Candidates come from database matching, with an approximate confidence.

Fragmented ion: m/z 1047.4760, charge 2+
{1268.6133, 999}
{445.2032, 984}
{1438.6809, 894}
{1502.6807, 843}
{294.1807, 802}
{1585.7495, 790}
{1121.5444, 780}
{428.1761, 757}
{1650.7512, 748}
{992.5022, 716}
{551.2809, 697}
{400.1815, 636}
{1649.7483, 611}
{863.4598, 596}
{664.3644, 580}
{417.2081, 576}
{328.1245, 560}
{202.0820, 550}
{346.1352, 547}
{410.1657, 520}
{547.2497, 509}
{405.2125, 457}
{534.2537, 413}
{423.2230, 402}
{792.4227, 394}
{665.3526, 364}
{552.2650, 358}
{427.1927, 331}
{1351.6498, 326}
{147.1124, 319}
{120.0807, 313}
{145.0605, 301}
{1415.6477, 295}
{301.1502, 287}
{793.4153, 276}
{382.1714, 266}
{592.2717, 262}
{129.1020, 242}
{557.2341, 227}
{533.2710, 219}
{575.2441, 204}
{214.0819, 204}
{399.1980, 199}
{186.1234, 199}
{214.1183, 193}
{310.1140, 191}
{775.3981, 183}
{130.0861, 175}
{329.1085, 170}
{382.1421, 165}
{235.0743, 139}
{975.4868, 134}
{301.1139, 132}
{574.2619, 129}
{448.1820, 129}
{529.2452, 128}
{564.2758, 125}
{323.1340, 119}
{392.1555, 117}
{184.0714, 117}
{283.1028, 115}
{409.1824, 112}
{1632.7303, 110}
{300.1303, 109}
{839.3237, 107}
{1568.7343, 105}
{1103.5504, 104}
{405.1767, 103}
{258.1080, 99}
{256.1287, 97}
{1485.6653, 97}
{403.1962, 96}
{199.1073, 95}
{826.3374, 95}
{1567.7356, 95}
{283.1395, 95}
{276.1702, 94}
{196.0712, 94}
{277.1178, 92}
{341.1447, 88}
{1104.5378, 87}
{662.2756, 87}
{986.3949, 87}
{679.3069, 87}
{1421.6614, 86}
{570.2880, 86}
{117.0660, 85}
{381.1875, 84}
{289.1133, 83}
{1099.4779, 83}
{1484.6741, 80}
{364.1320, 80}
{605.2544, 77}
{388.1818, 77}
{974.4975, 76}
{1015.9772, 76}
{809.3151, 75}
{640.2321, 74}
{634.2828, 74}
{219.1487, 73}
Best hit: GSSNVFSM(ox)FEQ(deam)AQIQEFK
Match confidence: 98%
Modified residues: oxidation on M8 and deamidation on Q11; Molecular formula: C92H136N22O32S; Bond coverage: 15 of 17; Protein: Myosin regulatory light chain 2, atrial isoform (MYL7, Q01449); Residues: 21-38; Observed mass: 2092.937 Da; Residues the ladder does not order: G1-S2, S3-N4
Assigned peaks: 117.0660 = a_2, 120.0807 = immonium F, 129.1020 = y_1-18, 130.0861 = y_1-17, 145.0605 = b_2, 147.1124 = y_1, 184.0714 = int. SN-18, 186.1234 = int. NV-28, 202.0820 = int. SN, 214.0819 = b_3-18, 214.1183 = int. NV, 235.0743 = int. SM(ox), 258.1080 = int. QE, 276.1702 = y_2-18, 277.1178 = int. FE, 283.1395 = int. SNV-18, 289.1133 = int. SSN, 294.1807 = y_2, 301.1502 = int. SNV, 328.1245 = b_4-18, 329.1085 = b_4-17, 346.1352 = b_4, 364.1320 = int. FSM(ox)-18, 382.1421 = int. FSM(ox), 388.1818 = int. SSNV, 405.1767 = int. QEF, 405.2125 = y_3-18, 417.2081 = a_5, 423.2230 = y_3, 427.1927 = b_5-18, 428.1761 = b_5-17, 445.2032 = b_5, 533.2710 = y_4-18, 534.2537 = y_4-17, 551.2809 = y_4, 552.2650 = y_9-18^2+, 564.2758 = a_6, 574.2619 = b_6-18, 575.2441 = b_6-17, 592.2717 = b_6, 662.2756 = b_7-17, 664.3644 = y_5, 679.3069 = b_7, 775.3981 = y_6-17, 792.4227 = y_6, 809.3151 = b_8-17, 826.3374 = b_8, 863.4598 = y_7, 974.4975 = y_8-18, 992.5022 = y_8, 1121.5444 = y_9, 1268.6133 = y_10, 1351.6498 = y_11-64, 1415.6477 = y_11, 1438.6809 = y_12-64, 1484.6741 = y_12-18, 1485.6653 = y_12-17, 1502.6807 = y_12, 1585.7495 = y_13-64, 1632.7303 = y_13-17, 1649.7483 = y_13, 1650.7512 = y_13 13C

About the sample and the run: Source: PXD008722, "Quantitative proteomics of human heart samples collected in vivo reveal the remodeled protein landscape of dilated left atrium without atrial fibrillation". This one is from Homo sapiens. Conditions of this sample: material: right atrium biopsy; clinical group: mitral valve regurgitation; fraction: 12. Cleavage enzyme: trypsin. Mass spectrometer Q Exactive, fragmentation HCD.